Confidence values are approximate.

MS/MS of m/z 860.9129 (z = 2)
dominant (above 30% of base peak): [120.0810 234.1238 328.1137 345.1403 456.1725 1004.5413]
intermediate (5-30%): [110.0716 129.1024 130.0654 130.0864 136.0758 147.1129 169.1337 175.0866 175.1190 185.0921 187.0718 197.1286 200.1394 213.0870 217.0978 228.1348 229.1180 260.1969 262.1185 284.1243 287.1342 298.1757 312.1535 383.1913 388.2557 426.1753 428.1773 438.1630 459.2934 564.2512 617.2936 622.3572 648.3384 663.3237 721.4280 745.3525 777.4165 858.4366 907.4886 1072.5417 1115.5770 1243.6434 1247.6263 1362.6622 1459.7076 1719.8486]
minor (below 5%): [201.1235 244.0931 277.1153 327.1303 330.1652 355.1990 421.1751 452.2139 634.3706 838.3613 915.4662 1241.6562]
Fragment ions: 120.0810: imm. F, 129.1024: y1-18, 130.0864: y1-17, 136.0758: imm. Y, 147.1129: y1, 185.0921: internal PD-28, 187.0718: internal GE, 201.1235: internal EV-28, 213.0870: internal PD, 229.1180: internal EV, 234.1238: a2, 244.0931: internal DQ, 260.1969: y2, 262.1185: b2, 284.1243: internal PGE, 328.1137: internal PDD, 383.1913: internal PGEV, 388.2557: y4, 456.1725: internal PDDQ, 459.2934: y5, 617.2936: internal PGEVYA, 622.3572: y6, 721.4280: y7, 907.4886: y9, 1004.5413: y10, 1115.5770: y11-17, 1247.6263: y12, 1362.6622: y13, 1459.7076: y14
Best match: NFPDDQPGEVYAGAIK
Confidence in the match: 99%
Close rivals: none
Mods: none; Formula: C77H113N19O26; Calculated mass: 1719.8104 Da; Precursor error: +0.5 ppm; Share of listed intensity explained: 65%; Bond coverage: 11 of 15; Neutral mass: 1719.811 Da; Residues the ladder does not order: N1-F2, D5-Q6, G8-E9, G13-A14

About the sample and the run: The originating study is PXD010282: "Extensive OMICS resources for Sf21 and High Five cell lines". Species in the dataset: Spodoptera frugiperda and Trichoplusia ni. Cell pellets lysed by sonication in RapiGest, reduced/alkylated, TCA precipitated, LysC/trypsin digested, HLB desalted, offline high-pH RP fractionation into 10 pooled fractions; nanoLC-MS/MS DDA HCD on Orbitrap Fusion Lumos. Sample details: strain: Sf21; material: cells; extract: tryptic peptides, high pH reversed-phase prefractionated; method: MaxQuant Andromeda peak list, HCD FTMS. Protein cleavage by trypsin. Fragment peaks have been charge-reduced to 1+ wherever their charge could be determined.